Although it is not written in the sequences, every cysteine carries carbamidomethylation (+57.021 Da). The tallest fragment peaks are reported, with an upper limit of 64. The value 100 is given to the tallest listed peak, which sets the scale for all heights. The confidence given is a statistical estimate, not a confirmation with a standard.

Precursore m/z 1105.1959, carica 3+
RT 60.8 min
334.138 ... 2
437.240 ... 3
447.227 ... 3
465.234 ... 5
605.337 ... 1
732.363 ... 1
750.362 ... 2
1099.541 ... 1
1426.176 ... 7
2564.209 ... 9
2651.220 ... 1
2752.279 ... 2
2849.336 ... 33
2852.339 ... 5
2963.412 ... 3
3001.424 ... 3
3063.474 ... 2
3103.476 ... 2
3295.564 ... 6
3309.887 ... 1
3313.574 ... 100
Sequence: YSTLPTSPCGTFTYGQVEDYTINIASSGKR
Match confidence: 60%
Observed mass: 3312.566 Da
Fragment annotation: y6 (605.337); y23 (2564.209); y24 (2651.220); y25 (2752.279); y26 (2849.336); y28 (3063.474); b4 (465.234); b7 (750.362); b3-H2O (334.138); b4-H2O (447.227); b7-H2O (732.363); a4 (437.240); precursor (3313.574)

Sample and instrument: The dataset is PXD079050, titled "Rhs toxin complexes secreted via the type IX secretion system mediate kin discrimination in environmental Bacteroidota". The specimen is from Chryseobacterium nematophagum. Sample conditions: material: culture supernatant (secreted proteins); genotype: wild type; time: overnight culture; extract: TCA precipitation. Cleaved with trypsin. Spectra were acquired on timsTOF HT.